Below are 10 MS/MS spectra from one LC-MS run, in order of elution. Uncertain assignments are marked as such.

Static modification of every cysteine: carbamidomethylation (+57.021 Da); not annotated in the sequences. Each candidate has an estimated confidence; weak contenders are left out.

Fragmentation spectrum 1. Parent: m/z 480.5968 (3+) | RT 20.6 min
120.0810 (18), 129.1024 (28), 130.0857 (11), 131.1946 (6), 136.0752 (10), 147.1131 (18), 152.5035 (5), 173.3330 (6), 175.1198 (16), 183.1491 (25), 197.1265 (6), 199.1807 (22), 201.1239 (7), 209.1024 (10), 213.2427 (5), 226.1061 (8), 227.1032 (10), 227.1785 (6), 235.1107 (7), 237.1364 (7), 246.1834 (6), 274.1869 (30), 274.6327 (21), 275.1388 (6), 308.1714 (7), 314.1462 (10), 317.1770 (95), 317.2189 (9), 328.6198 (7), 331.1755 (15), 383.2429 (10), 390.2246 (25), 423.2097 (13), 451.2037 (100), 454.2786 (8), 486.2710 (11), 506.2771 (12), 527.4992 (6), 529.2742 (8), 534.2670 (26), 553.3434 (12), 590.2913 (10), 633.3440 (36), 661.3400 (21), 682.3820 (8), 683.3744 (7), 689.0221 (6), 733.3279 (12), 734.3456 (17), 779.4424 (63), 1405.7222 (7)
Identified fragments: 129.1024 = y1-H2O; 130.0857 = y1-NH3; 147.1131 = y1; 209.1024 = int. AH; 226.1061 = b3++; 227.1032 = int. PE; 237.1364 = int. HV; 246.1834 = y2; 274.6327 = b4++; 308.1714 = int. VAH; 314.1462 = b2; 331.1755 = b5++; 383.2429 = y3; 390.2246 = y7++; 423.2097 = a3; 451.2037 = b3; 454.2786 = y4; 529.2742 = b9++; 534.2670 = int. PEVAH; 553.3434 = y5; 633.3440 = a5; 661.3400 = b5; 682.3820 = y6; 779.4424 = y7
Top candidate: [+42.0106]-RDHPLPEVAHVK - medium

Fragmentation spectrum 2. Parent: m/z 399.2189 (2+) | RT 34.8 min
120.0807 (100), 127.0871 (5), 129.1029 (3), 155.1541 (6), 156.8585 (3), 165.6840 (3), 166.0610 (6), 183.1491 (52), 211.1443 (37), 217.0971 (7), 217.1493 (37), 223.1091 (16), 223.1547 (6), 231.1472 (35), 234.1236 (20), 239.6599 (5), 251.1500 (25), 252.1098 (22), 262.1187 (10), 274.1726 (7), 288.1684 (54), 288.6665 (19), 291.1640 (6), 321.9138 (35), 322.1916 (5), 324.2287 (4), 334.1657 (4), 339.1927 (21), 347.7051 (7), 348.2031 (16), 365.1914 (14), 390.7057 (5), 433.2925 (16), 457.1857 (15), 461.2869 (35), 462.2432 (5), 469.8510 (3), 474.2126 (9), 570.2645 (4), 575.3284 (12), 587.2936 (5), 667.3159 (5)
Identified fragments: 120.0807 = Imm-F; 183.1491 = a2; 211.1443 = b2; 223.1091 = y2; 223.1547 = int. LH-CO; 231.1472 = b4++; 234.1236 = int. NF-CO; 251.1500 = int. LH; 252.1098 = int. HN; 262.1187 = int. NF; 288.1684 = b5++; 324.2287 = b3; 365.1914 = int. LHN; 390.7057 = prec-NH3++; 433.2925 = a4; 457.1857 = y4-NH3; 461.2869 = b4; 474.2126 = y4; 570.2645 = y5-NH3; 575.3284 = b5; 587.2936 = y5
Top candidate: [+26.0157]-LALHNFG - fairly high

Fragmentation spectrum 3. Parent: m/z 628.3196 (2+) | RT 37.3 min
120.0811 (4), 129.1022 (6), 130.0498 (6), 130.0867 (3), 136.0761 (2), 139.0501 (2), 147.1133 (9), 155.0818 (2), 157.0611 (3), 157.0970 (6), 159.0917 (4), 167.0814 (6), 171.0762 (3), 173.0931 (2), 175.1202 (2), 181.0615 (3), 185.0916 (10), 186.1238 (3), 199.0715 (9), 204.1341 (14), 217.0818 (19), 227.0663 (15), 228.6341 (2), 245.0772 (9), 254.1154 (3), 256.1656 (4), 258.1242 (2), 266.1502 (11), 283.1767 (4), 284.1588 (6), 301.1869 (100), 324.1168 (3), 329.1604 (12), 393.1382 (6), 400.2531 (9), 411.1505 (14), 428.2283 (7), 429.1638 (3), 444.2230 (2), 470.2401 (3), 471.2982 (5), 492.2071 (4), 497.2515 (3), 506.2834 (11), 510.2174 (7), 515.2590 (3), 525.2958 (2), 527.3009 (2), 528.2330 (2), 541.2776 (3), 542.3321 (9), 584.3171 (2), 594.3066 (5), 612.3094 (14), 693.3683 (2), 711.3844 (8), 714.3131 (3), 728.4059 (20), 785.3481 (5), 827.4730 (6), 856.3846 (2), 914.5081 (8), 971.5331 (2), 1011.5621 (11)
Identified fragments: 129.1022 = y1-H2O; 130.0498 = a1; 130.0867 = y1-NH3; 147.1133 = y1; 155.0818 = int. PG; 157.0970 = int. SP-CO; 159.0917 = Imm-W; 167.0814 = int. SP-H2O; 185.0916 = int. SP; 186.1238 = y2-H2O; 204.1341 = y2; 217.0818 = a2; 227.0663 = b2-H2O; 245.0772 = b2; 258.1242 = int. WA; 283.1767 = y3-H2O; 284.1588 = y3-NH3; 301.1869 = y3; 324.1168 = b3-H2O; 329.1604 = int. WAA; 400.2531 = y4; 411.1505 = b4-H2O; 428.2283 = int. VWAA; 429.1638 = b4; 444.2230 = int. SVWA; 470.2401 = int. PSVW; 471.2982 = y5; 506.2834 = y10++; 510.2174 = b5-H2O; 525.2958 = y6-NH3; 528.2330 = b5; 541.2776 = y11-NH3++; 542.3321 = y6; 711.3844 = y7-NH3; 714.3131 = b6; 728.4059 = y7; 785.3481 = b7; 827.4730 = y8; 856.3846 = b8; 914.5081 = y9; 1011.5621 = y10
Top candidate: [+42.0106]-DSPSVWAAVPGK - fairly high

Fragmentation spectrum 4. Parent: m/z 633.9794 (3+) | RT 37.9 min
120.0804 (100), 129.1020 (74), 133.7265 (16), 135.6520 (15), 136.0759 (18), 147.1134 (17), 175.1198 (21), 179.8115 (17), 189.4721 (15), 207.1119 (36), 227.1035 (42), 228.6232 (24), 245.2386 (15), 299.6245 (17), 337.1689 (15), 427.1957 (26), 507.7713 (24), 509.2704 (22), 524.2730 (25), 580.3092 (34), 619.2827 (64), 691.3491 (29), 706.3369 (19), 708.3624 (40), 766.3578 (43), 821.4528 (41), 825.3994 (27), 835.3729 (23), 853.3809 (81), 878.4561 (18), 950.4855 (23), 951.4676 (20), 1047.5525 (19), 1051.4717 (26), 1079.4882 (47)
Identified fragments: 120.0804 = Imm-F; 129.1020 = y1-H2O; 147.1134 = y1; 227.1035 = int. PE; 427.1957 = b7++; 509.2704 = y4; 524.2730 = y9++; 580.3092 = y5; 619.2827 = b5; 691.3491 = y6-NH3; 708.3624 = y6; 766.3578 = b6; 821.4528 = y7; 835.3729 = b7-H2O; 853.3809 = b7; 950.4855 = y8; 1047.5525 = y9; 1079.4882 = b9
Top candidate: [+42.0106]-RFGSEFSPELQASFQK - low

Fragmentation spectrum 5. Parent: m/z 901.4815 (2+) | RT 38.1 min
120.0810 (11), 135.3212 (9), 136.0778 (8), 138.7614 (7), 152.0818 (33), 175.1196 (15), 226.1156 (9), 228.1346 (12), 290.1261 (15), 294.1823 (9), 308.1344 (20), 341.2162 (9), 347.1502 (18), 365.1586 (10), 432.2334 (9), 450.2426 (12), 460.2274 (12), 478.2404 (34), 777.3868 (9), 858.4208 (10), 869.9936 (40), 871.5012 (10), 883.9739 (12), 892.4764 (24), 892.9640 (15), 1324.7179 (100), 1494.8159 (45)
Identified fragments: 152.0818 = a1; 175.1196 = y1; 228.1346 = int. LN; 290.1261 = b2-H2O; 308.1344 = b2; 341.2162 = int. NLL; 347.1502 = b3-H2O; 365.1586 = b3; 450.2426 = a4; 460.2274 = b4-H2O; 478.2404 = b4; 871.5012 = y7; 892.4764 = prec-H2O++; 892.9640 = prec-NH3++; 1324.7179 = y11; 1494.8159 = y13
Top candidate: [+42.0106]-HQGLPQEVLNENLLR - very low

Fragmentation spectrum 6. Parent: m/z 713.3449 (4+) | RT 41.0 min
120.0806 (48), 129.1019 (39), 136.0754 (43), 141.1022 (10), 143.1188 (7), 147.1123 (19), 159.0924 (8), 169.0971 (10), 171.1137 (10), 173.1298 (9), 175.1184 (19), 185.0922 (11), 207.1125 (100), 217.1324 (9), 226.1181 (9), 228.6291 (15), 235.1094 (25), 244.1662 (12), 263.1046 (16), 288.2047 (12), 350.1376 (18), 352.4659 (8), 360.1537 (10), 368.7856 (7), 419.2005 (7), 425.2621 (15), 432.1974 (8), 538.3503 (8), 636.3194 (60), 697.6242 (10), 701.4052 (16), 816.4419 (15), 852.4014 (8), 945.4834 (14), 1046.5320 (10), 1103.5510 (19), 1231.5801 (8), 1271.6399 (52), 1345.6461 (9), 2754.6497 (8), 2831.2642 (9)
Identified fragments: 120.0806 = Imm-F; 136.0754 = Imm-Y; 141.1022 = int. PA-CO; 169.0971 = int. PA; 175.1184 = y1; 207.1125 = a2; 226.1181 = int. PAG; 235.1094 = b2; 263.1046 = int. FD; 288.2047 = y2; 350.1376 = b3; 425.2621 = y3; 538.3503 = y4; 636.3194 = y11++; 701.4052 = y5; 816.4419 = y6; 945.4834 = y7; 1046.5320 = y8; 1103.5510 = y9; 1271.6399 = y11
Top candidate: SFDPFADASKGDDLLPAGTEDYIHIR - fairly high

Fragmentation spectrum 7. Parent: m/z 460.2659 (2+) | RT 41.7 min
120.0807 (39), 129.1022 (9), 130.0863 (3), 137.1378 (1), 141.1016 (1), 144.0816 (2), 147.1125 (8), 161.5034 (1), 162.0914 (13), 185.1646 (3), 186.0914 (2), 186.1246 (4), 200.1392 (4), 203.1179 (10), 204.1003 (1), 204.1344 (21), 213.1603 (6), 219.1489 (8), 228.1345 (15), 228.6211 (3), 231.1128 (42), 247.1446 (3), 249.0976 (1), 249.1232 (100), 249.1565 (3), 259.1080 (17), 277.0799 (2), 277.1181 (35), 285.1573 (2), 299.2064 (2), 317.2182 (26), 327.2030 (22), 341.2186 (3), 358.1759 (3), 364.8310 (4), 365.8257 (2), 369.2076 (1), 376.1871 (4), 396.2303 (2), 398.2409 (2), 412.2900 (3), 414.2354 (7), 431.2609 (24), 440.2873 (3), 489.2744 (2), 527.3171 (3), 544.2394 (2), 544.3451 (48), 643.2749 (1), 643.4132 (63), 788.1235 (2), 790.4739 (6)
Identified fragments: 120.0807 = Imm-F; 129.1022 = y1-H2O; 130.0863 = y1-NH3; 147.1125 = y1; 185.1646 = int. VL-CO; 186.1246 = y2-H2O; 200.1392 = int. LN-CO; 204.1344 = y2; 213.1603 = int. VL; 219.1489 = int. FV-CO; 228.1345 = int. LN; 247.1446 = int. FV; 249.1232 = a2; 259.1080 = b2-H2O; 277.1181 = b2; 285.1573 = int. NLG; 299.2064 = y3-H2O; 317.2182 = y3; 327.2030 = int. VLN; 341.2186 = int. LNL; 358.1759 = b3-H2O; 376.1871 = b3; 398.2409 = int. LNLG; 414.2354 = y4-NH3; 431.2609 = y4; 440.2873 = int. VLNL; 489.2744 = b4; 527.3171 = y5-NH3; 544.3451 = y5; 643.4132 = y6; 790.4739 = y7
Top candidate: [+42.0106]-SFVLNLGK - fairly high

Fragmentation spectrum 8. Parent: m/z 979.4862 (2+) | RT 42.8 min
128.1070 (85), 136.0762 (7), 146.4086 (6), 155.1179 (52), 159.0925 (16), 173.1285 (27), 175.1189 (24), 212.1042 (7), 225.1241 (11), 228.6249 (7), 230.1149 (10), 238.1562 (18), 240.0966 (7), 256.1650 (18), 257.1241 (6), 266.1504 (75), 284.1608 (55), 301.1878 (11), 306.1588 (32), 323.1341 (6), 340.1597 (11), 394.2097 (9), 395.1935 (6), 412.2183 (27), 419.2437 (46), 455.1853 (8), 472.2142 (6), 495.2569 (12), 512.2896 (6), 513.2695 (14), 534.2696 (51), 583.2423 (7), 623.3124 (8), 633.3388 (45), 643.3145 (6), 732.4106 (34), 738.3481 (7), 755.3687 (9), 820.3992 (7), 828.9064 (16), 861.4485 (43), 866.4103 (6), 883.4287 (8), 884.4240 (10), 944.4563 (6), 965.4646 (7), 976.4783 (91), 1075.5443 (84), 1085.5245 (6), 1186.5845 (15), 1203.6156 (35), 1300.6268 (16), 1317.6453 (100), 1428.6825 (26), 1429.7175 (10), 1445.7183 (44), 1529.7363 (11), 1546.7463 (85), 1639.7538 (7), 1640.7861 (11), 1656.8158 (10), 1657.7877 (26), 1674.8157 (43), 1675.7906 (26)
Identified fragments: -
Top candidate: no reliable match

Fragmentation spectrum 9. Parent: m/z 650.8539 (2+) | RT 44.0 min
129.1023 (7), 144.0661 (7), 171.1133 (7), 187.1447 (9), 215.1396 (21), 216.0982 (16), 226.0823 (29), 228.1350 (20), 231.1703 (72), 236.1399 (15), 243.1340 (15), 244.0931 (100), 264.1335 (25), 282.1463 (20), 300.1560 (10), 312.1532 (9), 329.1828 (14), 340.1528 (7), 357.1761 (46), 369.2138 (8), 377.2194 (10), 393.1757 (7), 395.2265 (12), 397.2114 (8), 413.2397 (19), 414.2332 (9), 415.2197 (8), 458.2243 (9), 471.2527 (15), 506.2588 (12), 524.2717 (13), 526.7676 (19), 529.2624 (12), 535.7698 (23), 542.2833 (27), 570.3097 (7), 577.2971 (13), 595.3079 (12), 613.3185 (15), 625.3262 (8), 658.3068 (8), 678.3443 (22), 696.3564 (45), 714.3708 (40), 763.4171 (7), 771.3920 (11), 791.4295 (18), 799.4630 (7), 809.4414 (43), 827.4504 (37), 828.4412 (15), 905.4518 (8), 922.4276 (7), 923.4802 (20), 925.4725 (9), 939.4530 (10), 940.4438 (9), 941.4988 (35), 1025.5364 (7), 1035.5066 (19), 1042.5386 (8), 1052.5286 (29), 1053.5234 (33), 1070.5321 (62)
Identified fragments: 144.0661 = a1; 187.1447 = int. TI-CO; 215.1396 = int. TI; 216.0982 = int. NE-CO; 226.0823 = int. NE-H2O; 228.1350 = int. IN; 231.1703 = y2; 243.1340 = int. LE; 244.0931 = int. NE; 282.1463 = b2-H2O; 300.1560 = b2; 329.1828 = int. TIN; 357.1761 = int. INE; 395.2265 = b3-H2O; 413.2397 = b3; 414.2332 = b7++; 415.2197 = int. LEAT; 458.2243 = int. TINE; 471.2527 = b8++; 524.2717 = b4-H2O; 526.7676 = b9-H2O++; 535.7698 = b9++; 542.2833 = b4; 570.3097 = y5-NH3; 595.3079 = b5-H2O; 613.3185 = b5; 696.3564 = b6-H2O; 714.3708 = b6; 809.4414 = b7-H2O; 827.4504 = b7; 923.4802 = b8-H2O; 941.4988 = b8; 1042.5386 = a9; 1052.5286 = b9-H2O; 1053.5234 = b9-NH3; 1070.5321 = b9
Top candidate: [+42.0106]-EKLEATINELV - medium

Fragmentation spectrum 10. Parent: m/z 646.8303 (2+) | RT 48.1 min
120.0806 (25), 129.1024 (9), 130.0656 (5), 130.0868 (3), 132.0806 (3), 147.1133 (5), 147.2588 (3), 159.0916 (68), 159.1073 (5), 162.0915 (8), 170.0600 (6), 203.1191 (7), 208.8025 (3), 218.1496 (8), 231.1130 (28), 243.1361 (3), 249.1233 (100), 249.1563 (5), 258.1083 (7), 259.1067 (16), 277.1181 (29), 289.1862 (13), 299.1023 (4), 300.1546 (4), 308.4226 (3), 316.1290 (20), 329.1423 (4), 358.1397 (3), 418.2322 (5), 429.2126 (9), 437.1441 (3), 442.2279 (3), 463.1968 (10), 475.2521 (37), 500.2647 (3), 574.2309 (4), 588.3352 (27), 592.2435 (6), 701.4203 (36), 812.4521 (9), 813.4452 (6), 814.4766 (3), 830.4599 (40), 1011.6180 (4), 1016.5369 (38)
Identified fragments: 120.0806 = Imm-F; 129.1024 = y1-H2O; 130.0868 = y1-NH3; 147.1133 = y1; 159.0916 = Imm-W; 218.1496 = y2; 243.1361 = int. EL; 249.1233 = a2; 258.1083 = int. GEA; 259.1067 = b2-H2O; 277.1181 = b2; 289.1862 = y3; 300.1546 = int. IGE; 316.1290 = int. WE; 418.2322 = y4; 429.2126 = int. WEL; 463.1968 = b3; 475.2521 = y5; 500.2647 = y9-NH3++; 574.2309 = b4-H2O; 588.3352 = y6; 592.2435 = b4; 701.4203 = y7; 812.4521 = y8-H2O; 813.4452 = y8-NH3; 830.4599 = y8; 1016.5369 = y9
Top candidate: [+42.0106]-SFWELIGEAAK - medium

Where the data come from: Derived from Homo sapiens. The protease used was trypsin. Instrument used: Orbitrap Eclipse. Fragmentation used: HCD.